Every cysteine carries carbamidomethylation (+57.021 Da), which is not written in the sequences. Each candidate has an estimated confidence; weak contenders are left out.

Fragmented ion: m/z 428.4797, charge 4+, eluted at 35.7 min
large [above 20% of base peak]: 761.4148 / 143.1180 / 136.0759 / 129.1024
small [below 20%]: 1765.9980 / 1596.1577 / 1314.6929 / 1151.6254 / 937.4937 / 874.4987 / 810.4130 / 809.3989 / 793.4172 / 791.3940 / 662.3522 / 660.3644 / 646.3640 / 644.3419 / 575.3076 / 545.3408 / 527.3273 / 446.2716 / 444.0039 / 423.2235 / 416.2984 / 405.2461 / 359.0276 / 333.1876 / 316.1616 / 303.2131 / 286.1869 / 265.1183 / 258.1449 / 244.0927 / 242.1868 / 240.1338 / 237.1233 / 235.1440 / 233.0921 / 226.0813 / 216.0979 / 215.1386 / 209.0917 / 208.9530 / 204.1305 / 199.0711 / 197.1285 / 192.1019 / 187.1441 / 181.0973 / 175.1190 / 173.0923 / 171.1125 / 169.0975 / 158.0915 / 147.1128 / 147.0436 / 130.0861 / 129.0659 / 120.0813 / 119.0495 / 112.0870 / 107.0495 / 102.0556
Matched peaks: y1 +K (147.1128), y3 +FE (423.2235), y6 +EEK (809.3989), y7 +K (937.4937), y9 +TI (1151.6254), y10 +Y (1314.6929), y1-H2O (129.1024), y1-NH3 (130.0861), y2-H2O (258.1449), y5-H2O (662.3522), y6-H2O (791.3940), b2-H2O (209.0917), a1 (102.0556), AV-CO internal (143.1180), PA internal (169.0975), AV internal (171.1125), TI-CO internal (187.1441), TI-H2O internal (197.1285), TI internal (215.1386), YT-CO internal (237.1233), IK internal (242.1868), YT internal (265.1183), imm F (120.0813), imm Y (136.0759)
Top candidate: EPAVYTIKEEKFEK
P(correct): 0.90
PTMs: none
Mass error: +1.2 ppm
Explained intensity: 62%
Cleavages seen: 6 of 13
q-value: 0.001
Protein: Helix-turn-helix domain-containing protein (FUT82_16235, A0A0B7H1F1)
Order not fixed by the main ion series: E1-V4, T6-I7, E9-K11, F12-E13
Apparently also in the isolation window: YNELTDELKR/3 at m/z 427.56, with y1 (175.1190), y2 (303.2131), y3 (416.2984), y4 (545.3408), y5 (660.3644), y6 (761.4148), y7 (874.4987)

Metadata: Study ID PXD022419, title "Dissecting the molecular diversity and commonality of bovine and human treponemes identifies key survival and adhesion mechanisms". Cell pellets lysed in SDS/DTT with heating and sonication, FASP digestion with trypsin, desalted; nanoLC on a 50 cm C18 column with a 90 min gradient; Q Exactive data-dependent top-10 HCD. Sample conditions: material: cell pellet. Enzyme used for proteolysis: trypsin. Recorded on Q Exactive.